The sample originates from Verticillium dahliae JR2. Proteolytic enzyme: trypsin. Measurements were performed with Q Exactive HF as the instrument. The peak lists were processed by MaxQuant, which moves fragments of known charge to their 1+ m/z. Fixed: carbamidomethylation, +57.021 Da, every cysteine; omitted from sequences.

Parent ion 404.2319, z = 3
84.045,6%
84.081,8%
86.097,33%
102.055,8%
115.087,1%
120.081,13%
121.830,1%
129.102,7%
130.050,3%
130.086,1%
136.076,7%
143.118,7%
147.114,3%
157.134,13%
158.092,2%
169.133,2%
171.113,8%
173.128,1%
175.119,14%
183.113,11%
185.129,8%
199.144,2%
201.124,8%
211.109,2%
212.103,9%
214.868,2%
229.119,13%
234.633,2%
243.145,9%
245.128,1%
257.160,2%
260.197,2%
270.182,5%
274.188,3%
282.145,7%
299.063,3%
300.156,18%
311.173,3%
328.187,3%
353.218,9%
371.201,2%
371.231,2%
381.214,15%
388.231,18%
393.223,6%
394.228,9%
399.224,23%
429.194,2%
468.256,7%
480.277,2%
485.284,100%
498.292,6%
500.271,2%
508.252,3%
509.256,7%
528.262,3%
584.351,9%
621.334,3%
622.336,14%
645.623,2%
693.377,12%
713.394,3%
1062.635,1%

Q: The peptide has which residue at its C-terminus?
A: Residue: arginine (R).

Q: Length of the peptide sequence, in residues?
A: Residues: 11.

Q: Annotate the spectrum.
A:
- 175.119: y(1)
- 274.188: y(2)
- 388.231: y(3)
- 485.284: y(4)
- 243.145: y(4)++
- 584.351: y(5)
- 713.394: y(6)
- 229.119: b(2)
- 300.156: b(3)
- 399.224: b(4)
- 498.292: b(5)
- 158.092: y(1)-NH3
- 257.160: y(2)-NH3
- 371.201: y(3)-NH3
- 468.256: y(4)-NH3
- 234.633: y(4)-NH3++
- 211.109: b(2)-H2O
- 282.145: b(3)-H2O
- 381.214: b(4)-H2O
- 480.277: b(5)-H2O
- 102.055: a(1)
- 201.124: a(2)
- 371.231: a(4)
- 143.118: internal VA-CO
- 171.113: internal VA
- 199.144: internal VV
- 212.103: internal PN
- 270.182: internal VAV
- 311.173: internal VPN
- 328.187: internal VVE
- 84.045: imm. E-H2O

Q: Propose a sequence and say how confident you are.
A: EVAVVEVPNVR
Match confidence: 99%
Close rivals: none

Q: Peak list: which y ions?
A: y1, y2, y3, y4, y5 and y6.